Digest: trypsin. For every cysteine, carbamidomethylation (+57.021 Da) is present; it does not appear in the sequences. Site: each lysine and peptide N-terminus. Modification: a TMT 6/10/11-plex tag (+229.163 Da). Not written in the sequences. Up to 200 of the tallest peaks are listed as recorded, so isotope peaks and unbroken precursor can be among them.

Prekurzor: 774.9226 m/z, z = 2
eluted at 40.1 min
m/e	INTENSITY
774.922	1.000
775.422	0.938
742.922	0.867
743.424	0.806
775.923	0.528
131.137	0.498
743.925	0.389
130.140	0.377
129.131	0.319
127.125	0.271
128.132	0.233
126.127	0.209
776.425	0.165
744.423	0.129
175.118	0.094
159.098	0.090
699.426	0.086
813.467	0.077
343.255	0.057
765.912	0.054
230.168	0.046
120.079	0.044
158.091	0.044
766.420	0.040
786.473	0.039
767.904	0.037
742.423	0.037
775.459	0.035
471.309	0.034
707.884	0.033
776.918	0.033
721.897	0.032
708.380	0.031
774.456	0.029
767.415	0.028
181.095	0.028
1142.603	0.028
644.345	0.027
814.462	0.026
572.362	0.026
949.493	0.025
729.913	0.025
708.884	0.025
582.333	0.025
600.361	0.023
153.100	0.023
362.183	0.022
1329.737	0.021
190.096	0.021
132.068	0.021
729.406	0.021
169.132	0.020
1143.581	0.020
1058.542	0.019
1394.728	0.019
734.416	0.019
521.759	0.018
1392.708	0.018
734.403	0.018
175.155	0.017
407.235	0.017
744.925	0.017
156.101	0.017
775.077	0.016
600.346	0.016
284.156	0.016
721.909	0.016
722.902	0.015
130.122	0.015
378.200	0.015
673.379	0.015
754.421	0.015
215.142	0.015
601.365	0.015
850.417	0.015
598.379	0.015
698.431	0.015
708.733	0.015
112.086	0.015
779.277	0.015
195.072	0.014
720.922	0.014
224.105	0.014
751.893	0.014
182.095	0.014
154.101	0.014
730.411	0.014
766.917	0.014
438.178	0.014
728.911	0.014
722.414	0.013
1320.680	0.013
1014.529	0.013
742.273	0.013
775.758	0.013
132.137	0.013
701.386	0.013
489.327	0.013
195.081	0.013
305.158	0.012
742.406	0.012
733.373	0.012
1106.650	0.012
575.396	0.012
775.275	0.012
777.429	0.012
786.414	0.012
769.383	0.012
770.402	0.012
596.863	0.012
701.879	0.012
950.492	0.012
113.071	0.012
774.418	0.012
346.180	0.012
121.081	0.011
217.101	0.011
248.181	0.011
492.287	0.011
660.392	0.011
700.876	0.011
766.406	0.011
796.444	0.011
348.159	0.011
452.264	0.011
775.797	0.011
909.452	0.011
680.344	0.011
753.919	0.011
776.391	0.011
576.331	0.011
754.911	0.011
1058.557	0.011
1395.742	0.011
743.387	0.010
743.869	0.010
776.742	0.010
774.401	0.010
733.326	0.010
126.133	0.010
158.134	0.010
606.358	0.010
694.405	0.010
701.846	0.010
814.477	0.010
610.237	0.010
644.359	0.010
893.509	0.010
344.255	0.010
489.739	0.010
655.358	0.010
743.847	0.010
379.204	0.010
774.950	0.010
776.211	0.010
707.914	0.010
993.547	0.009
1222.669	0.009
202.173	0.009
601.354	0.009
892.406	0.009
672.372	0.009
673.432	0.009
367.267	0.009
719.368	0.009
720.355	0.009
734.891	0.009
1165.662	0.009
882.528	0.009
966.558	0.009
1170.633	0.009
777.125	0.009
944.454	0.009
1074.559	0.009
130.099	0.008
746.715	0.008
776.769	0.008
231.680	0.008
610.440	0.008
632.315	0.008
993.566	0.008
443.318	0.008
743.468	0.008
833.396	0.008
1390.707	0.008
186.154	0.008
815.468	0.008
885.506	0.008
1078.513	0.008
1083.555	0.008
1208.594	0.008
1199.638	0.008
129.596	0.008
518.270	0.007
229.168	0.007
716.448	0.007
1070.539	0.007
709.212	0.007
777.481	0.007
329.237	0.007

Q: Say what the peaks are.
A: y1 175.118, y4 492.287, y7 850.417, y8 949.493, b1 343.255, b2 471.309, b3 600.361, b4 699.426, b5 813.467, b8 1170.633, y1-NH3 158.091, y2-NH3 305.158, y3-NH3 362.183, y6-NH3 719.368, y7-NH3 833.396, y10-CH4SO 1142.603, b5-NH3 796.444, b6-NH3 893.509, a2 443.318, a3 572.362, precursor-CH4SO++ 742.922, precursor-H2O++ 765.912, precursor++ 774.922, imm(R-NH3) 112.086, imm(F) 120.079, tag reporter 126.127, tag reporter 126.133, tag reporter 127.125, tag reporter 128.132, tag reporter 129.131, tag reporter 130.140, tag reporter 131.137, imm(F) 13C 121.081, b1 13C 344.255, b3 13C 601.365, precursor-CH4SO++ 13C 743.424, precursor-H2O++ 13C 766.420, precursor-H2O++ 13C2 766.917, b5 13C 814.477, y8 13C 950.492

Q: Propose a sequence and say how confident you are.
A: LQEVNPM(ox)LGFR
Probability correct: 99%

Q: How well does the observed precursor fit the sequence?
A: With a calculated m/z of 774.9239, the error comes to -1.7 ppm.

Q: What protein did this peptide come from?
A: Pyruvate, phosphate dikinase (HaLaN_20991, A0A699ZXE6, Haematococcus lacustris), residues 8 to 18.

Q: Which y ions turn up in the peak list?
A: y1, y4, y7 and y8.